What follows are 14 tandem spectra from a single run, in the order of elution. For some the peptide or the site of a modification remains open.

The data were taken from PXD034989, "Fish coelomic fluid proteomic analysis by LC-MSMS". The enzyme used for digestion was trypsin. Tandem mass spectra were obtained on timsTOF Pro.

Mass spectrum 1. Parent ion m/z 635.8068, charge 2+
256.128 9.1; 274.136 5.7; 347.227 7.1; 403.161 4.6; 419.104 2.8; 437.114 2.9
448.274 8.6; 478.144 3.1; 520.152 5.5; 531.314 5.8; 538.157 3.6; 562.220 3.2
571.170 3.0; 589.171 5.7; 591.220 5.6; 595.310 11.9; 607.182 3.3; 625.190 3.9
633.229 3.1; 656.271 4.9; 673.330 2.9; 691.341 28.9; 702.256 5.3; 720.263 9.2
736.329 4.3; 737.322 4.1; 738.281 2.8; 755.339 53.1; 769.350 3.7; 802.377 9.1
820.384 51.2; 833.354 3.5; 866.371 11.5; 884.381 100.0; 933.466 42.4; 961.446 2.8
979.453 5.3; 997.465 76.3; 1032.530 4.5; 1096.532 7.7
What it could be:
  SSVIEC(+57.02)M(+15.99)TSIK, 0.99
Fragment ions: 884.38 y7; 997.47 y8; 755.34 y6; 820.38 y7-CH4SO; 933.47 y8-CH4SO; 691.34 y6-CH4SO; 595.31 y5; 866.37 y7-H2O; 256.13 b3-H2O; 448.27 y4; 1096.53 y9; 347.23 y3; 531.31 y5-CH4SO; 274.14 b3; 979.45 y8-H2O; 403.16 internal IEC(+57.02); 1032.53 y9-CH4SO; 737.32 y6-H2O; 437.11 internal EC(+57.02)M(+15.99); 419.10 internal EC(+57.02)M(+15.99)-H2O

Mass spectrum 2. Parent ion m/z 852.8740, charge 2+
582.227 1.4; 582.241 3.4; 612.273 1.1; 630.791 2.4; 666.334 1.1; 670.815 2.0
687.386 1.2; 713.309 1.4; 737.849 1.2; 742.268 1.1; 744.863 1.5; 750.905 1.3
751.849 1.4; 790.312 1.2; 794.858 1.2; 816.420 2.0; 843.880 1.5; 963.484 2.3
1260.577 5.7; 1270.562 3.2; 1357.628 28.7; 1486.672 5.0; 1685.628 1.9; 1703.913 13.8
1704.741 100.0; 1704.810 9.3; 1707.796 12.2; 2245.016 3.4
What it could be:
  SMEPHC(+57.02)FENSLTPR, 0.99
Fragment ions: 1704.74 p; 1357.63 y11; 1260.58 y10; 1486.67 y12; 630.79 y10++; 963.48 y8; 816.42 y7; 582.23 b5; 742.27 b6

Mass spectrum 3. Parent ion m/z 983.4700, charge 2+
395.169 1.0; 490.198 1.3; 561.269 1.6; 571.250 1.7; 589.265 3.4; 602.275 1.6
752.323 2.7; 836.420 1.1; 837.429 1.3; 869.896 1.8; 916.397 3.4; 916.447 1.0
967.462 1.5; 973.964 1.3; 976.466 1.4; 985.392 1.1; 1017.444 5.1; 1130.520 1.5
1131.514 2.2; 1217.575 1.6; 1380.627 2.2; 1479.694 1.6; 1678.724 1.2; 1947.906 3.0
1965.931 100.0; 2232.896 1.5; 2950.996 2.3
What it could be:
  VDKEQHVMFTVFDENK, 0.60
Fragment ions: 1965.93 p; 1130.52 y9; 967.46 b8; 836.42 b7

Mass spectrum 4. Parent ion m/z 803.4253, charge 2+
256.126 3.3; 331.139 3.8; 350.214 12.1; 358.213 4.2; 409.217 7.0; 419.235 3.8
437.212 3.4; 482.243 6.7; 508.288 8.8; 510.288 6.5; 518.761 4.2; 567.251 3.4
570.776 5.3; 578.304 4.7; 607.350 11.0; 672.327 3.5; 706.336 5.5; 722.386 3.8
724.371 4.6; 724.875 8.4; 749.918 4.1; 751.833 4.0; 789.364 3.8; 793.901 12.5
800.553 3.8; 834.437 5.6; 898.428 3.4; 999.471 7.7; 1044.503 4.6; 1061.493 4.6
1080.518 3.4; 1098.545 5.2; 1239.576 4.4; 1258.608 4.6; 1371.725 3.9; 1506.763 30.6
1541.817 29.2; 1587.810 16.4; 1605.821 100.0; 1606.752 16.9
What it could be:
  VHLSAVTENTFLM(+15.99)K, 0.90
Fragment ions: 1605.82 p; 1506.76 y13; 350.21 b3; 607.35 b6; 508.29 b5; 999.47 y8; 409.22 internal HLSA; 1098.55 y9; 1239.58 y11-NH3; 419.24 b4-H2O; 898.43 y7; 1080.52 y9-H2O

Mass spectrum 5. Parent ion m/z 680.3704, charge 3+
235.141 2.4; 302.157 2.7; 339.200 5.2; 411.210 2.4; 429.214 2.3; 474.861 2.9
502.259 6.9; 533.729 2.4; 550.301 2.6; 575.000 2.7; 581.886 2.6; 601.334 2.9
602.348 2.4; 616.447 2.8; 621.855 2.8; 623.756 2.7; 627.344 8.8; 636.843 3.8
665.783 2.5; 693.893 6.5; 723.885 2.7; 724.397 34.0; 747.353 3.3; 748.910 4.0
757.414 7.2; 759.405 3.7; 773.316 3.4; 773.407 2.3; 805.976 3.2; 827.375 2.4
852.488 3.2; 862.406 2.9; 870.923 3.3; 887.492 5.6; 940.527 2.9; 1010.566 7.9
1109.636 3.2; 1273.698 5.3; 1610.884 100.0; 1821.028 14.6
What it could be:
  MSPIPQIYVASKPPSAPQK, 0.99
Fragment ions: 1610.88 y15; 724.40 y7; 1821.03 y17; 627.34 y6; 1010.57 y10; 757.41 y14++; 339.20 internal IPQ; 748.91 y14-NH3++; 636.84 y12++; 852.49 y8; 1109.64 y11; 601.33 internal PQIYV; 411.21 b4-H2O; 429.21 b4

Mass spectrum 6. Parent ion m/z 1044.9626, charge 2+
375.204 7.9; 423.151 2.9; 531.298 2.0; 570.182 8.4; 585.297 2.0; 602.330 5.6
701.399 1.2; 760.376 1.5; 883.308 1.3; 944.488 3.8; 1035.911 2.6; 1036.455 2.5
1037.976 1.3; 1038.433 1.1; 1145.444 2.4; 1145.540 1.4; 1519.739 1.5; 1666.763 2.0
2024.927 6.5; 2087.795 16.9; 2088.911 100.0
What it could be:
  SGYDM(+15.99)PDTYVENVAGVPMK, 0.90
Fragment ions: 2088.91 p; 570.18 b5; 375.20 y3; 602.33 y6; 944.49 y9; 423.15 b4; 1036.46 p-NH3++; 1145.44 b10; 531.30 y5; 585.30 y6-NH3; 1666.76 y15; 1519.74 y14; 760.38 y14++; 883.31 b8; 701.40 y7

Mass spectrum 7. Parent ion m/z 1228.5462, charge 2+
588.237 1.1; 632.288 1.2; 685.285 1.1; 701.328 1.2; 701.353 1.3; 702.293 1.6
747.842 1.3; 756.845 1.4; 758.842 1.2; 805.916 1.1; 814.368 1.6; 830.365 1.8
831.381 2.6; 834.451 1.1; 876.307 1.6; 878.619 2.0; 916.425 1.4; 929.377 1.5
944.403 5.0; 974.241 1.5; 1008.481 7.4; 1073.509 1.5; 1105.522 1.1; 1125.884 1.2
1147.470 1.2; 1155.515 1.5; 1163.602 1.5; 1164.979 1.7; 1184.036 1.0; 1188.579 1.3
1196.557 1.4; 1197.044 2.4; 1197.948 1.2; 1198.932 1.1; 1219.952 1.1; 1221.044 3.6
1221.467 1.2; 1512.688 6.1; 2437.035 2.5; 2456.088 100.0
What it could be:
  C(+57.02)LGDAALENPPYM(+15.99)PPLESM(+15.99)YR, 0.90
Fragment ions: 2456.09 p; 1008.48 y8; 1512.69 y12; 944.40 b9; 830.37 b8; 814.37 y6; 1155.52 y9; 756.85 y12++; 747.84 y12-H2O++; 701.33 b7; 588.24 b6

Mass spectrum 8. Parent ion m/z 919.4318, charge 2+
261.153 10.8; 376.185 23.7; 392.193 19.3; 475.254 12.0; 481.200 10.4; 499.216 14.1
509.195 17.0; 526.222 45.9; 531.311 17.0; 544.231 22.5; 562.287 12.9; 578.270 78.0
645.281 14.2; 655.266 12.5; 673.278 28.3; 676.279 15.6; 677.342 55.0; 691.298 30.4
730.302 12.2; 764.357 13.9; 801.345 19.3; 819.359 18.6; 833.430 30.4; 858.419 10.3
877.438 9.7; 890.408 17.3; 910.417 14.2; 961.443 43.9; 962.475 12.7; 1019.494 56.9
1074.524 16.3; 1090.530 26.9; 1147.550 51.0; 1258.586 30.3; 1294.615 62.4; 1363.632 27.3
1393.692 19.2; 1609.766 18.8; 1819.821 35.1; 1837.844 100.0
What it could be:
  ADGNSVFGAGEGVVWMNK, 0.99
Fragment ions: 1837.84 p; 578.27 y4; 1294.62 y12; 1019.49 y9; 677.34 y5; 1147.55 y11; 526.22 b6-H2O; 691.30 b7; 833.43 y7; 1090.53 y10; 544.23 b6; 801.35 b9-H2O; 392.19 y3; 1393.69 y13; 819.36 b9; 910.42 p-H2O++; 962.48 y8; 730.30 b8-H2O; 261.15 y2

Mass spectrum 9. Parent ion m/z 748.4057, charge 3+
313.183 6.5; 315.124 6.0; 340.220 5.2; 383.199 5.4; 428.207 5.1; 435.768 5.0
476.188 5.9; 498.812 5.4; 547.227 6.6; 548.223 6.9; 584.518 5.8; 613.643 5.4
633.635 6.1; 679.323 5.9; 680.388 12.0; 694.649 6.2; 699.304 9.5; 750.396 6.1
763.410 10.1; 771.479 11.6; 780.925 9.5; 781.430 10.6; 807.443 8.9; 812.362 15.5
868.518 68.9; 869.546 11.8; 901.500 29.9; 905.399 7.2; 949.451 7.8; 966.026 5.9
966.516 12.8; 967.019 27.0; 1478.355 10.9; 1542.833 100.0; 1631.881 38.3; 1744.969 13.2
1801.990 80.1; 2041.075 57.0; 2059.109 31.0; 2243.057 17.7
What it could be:
  ALQEGISWQYAKPLLAAEVR, 0.90
Fragment ions: 1801.99 y16; 868.52 y8; 2041.08 y18-H2O; 1631.88 y14; 2059.11 y18; 901.50 y16++; 1744.97 y15; 771.48 y7; 807.44 y14-H2O++; 313.18 b3; 966.03 y17++; 498.81 y9++

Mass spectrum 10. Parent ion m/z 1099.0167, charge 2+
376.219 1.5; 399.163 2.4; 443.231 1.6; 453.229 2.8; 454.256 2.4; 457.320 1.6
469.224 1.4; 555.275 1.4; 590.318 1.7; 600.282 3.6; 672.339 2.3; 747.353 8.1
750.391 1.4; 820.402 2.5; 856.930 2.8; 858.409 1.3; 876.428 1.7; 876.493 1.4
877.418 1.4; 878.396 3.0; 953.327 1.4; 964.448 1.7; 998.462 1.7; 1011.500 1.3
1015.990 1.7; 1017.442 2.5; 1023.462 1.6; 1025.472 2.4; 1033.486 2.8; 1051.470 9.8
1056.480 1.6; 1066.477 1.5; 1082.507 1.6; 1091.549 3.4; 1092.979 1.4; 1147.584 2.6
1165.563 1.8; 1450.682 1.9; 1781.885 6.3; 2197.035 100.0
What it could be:
  EELDLFQSAIC(+57.02)ASEEVTQK, 0.90
Fragment ions: 2197.04 p; 1051.47 y9; 747.35 b6; 600.28 b5; 1033.49 b9; 820.40 y7; 1450.68 y13; 376.22 y3

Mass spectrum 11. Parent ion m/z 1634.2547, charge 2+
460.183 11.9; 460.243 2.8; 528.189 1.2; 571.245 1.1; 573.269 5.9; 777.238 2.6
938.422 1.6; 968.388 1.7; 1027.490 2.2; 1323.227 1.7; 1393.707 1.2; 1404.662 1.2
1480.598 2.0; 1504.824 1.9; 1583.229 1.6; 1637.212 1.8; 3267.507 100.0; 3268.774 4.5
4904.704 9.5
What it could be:
  DLKPAVVEVYDYYQPSDAFETTYIPPC(+57.02)S, 0.60
Fragment ions: 3267.51 p; 460.18 y4; 573.27 y5; 1027.49 b18++; 938.42 y8; 1404.66 b24++

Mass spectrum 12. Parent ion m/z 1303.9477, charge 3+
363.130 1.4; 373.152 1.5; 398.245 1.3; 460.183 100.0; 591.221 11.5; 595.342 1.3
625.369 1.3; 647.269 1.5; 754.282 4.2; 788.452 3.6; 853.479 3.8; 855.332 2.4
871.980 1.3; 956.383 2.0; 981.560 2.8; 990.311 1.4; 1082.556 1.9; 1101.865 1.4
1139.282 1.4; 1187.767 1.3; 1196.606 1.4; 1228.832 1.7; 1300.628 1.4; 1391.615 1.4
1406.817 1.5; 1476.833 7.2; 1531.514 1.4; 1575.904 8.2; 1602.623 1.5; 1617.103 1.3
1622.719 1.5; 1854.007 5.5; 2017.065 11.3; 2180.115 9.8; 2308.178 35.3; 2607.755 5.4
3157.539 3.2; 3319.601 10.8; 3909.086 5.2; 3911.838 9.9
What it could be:
  QVLAVNDLKPAVVEVYDYYQPSDAFETTYMPPC(+57.02)S, 0.90
Fragment ions: 460.18 y4; 2308.18 b20; 591.22 y5; 2017.07 b18; 3319.60 b29; 2180.12 b19; 1575.90 b15; 1476.83 b14; 1854.01 b17; 754.28 y6; 853.48 b8; 788.45 b15++; 981.56 b9; 855.33 y7; 956.38 y8; 1602.62 y14; 363.13 y3; 595.34 internal PAVVEV; 625.37 b6

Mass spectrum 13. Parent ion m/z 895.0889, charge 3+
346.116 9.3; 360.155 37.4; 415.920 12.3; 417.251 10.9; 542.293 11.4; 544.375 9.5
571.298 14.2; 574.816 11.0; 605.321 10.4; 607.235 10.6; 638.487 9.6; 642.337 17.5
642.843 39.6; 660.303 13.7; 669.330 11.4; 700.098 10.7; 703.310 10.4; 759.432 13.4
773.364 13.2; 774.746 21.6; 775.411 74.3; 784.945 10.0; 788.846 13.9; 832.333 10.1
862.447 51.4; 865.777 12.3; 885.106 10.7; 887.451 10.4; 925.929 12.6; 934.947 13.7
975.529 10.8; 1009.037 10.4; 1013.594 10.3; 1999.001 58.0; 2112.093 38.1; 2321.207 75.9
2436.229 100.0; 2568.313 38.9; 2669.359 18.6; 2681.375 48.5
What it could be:
  GILEDMGVTDAFGDTADLSGLTEEVK, 0.60
Fragment ions: 775.41 y7; 862.45 y8; 934.95 y18++; 925.93 y18-H2O++; 975.53 y9; 605.32 y5

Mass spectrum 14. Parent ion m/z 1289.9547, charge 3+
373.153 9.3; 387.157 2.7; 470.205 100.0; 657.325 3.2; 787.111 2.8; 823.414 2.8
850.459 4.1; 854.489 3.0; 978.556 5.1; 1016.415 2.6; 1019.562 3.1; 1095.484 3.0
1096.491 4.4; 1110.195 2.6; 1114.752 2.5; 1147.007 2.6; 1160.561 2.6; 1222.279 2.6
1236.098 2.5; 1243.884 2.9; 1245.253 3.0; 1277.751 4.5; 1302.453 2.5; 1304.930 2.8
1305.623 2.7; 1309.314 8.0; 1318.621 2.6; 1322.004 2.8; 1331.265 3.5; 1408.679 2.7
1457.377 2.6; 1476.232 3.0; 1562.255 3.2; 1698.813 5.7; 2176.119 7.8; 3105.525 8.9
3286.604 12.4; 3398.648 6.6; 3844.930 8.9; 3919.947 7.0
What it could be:
  (-17.03)-QVLAVQDLKPAVVQVYDYYQPSDAFETAYIPPC(+57.02)P, 0.60
Fragment ions: 470.21 y4; 373.15 y3; 3105.53 b28-NH3; 2176.12 b19; 3398.65 b30; 978.56 b9; 850.46 b8